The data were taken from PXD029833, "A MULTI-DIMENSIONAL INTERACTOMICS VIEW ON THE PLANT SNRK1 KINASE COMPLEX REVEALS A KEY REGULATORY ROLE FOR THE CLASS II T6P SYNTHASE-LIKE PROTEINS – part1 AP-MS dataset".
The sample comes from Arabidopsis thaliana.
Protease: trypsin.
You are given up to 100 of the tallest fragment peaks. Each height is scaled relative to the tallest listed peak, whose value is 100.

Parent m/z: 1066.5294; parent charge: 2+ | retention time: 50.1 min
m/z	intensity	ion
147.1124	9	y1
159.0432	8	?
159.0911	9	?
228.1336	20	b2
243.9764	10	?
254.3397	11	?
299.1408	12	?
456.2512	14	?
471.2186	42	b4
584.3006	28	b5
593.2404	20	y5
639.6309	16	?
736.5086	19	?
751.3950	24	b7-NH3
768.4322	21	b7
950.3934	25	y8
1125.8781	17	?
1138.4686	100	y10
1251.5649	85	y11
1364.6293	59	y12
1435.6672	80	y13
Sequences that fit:
  NLQDIIAILGMDELSEDDK - firm
Precursor mass error: +4.1 ppm | Bonds covered: 10 of 18 | Observed mass: 2131.044 Da